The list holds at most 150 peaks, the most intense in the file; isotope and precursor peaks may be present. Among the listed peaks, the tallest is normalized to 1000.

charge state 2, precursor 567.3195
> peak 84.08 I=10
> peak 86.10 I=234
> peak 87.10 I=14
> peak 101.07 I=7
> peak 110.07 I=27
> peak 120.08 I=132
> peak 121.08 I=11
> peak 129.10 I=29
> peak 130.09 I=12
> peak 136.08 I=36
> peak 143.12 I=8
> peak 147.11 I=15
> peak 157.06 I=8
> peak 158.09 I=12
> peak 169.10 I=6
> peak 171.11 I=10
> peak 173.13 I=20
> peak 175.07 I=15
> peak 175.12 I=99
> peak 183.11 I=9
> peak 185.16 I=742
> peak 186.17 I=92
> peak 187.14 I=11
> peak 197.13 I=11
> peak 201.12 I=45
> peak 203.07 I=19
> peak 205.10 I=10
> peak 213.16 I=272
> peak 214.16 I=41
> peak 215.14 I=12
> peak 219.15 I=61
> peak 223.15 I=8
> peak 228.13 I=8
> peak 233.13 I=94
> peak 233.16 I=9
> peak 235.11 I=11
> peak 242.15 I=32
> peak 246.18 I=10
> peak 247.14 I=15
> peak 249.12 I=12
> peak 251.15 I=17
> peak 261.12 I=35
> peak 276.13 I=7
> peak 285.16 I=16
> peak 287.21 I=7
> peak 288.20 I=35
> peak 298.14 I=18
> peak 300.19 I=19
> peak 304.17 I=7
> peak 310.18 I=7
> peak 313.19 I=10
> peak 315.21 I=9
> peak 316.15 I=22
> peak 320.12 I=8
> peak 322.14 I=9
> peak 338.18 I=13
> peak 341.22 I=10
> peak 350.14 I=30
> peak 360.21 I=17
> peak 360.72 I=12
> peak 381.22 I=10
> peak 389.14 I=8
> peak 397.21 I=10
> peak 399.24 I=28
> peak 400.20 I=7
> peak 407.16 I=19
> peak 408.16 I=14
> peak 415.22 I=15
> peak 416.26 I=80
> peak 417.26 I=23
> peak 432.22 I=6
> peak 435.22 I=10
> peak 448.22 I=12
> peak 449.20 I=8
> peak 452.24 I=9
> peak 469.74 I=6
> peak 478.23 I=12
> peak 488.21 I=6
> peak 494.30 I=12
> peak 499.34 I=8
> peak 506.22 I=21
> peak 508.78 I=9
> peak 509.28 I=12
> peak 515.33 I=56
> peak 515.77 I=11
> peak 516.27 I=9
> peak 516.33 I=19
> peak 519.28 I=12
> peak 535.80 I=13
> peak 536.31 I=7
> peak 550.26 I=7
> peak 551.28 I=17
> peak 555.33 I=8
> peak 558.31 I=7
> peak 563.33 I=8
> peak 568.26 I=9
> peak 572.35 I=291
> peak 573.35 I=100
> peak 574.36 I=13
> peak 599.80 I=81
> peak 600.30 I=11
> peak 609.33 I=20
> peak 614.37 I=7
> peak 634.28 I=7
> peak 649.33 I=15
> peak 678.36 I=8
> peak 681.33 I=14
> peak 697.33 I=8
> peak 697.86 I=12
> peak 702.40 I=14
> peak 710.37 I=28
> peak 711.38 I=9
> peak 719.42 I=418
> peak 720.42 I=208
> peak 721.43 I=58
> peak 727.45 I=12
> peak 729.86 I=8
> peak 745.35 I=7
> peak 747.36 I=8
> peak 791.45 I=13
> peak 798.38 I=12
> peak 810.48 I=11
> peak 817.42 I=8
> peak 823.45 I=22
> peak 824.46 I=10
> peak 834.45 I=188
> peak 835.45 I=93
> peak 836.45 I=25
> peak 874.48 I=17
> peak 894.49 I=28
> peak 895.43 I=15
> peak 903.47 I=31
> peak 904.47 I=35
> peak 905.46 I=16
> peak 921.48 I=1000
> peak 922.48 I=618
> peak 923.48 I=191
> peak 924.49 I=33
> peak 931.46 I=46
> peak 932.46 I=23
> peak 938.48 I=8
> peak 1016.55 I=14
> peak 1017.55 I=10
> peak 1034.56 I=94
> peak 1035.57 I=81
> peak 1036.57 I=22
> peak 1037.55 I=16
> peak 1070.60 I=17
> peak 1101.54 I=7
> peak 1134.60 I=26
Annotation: 175.12 y1, 288.20 y2, 416.26 y3, 515.33 y4, 572.35 y5, 719.42 y6, 360.21 y6^2, 834.45 y7, 921.48 y8, 1034.56 y9, 213.16 b2, 300.19 b3, 415.22 b4, 158.09 y1-NH3, 399.24 y3-NH3, 555.33 y5-NH3, 702.40 y6-NH3, 817.42 y7-NH3, 903.47 y8-H2O, 452.24 y8-H2O^2, 1016.55 y9-H2O, 508.78 y9-H2O^2, 397.21 b4-H2O, 185.16 a2, 558.31 parent-H2O^2, 173.13 internal LS-CO, 175.07 internal SD-CO, 183.11 internal LS-H2O, 201.12 internal LS, 203.07 internal SD, 205.10 internal FG, 228.13 internal VQ, 242.15 internal QI, 285.16 internal GVQ, 298.14 internal LSD-H2O, 304.17 internal FGV, 316.15 internal LSD, 320.12 internal DFG, 341.22 internal VQI, 350.14 internal SDF, 407.16 internal SDFG, 432.22 internal FGVQ, 86.10 imm L/I, 101.07 imm Q, 120.08 imm F, 87.10 imm L/I M+1, 121.08 imm F M+1, 186.17 a2 M+1, 214.16 b2 M+1, 360.72 y6^2 M+1, 417.26 y3 M+1, 509.28 y9-H2O^2 M+1, 516.33 y4 M+1, 573.35 y5 M+1, 574.36 y5 M+2, 720.42 y6 M+1, 721.43 y6 M+2, 835.45 y7 M+1, 836.45 y7 M+2, 904.47 y8-H2O M+1, 922.48 y8 M+1, 923.48 y8 M+2, 924.49 y8 M+3, 1017.55 y9-H2O M+1, 1035.57 y9 M+1, 1036.57 y9 M+2
Plausible peptides: {"VLSDFGVQIR": "almost certain"}
Explained intensity: 82%
Backbone bonds with an ion: 9 of 9
Precursor neutral mass: 1132.624 Da
Order taken from the database: none

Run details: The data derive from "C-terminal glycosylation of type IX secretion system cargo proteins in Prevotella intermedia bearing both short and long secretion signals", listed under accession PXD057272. Species of origin: Prevotella intermedia ATCC 25611 = DSM 20706. Experimental condition: strain: ATCC 25611; medium: brain-heart infusion and tryptic soy broth with hemin, vitamin K and cysteine; time: 24 h growth. enzyme=trypsin. Spectra from Orbitrap Fusion Lumos.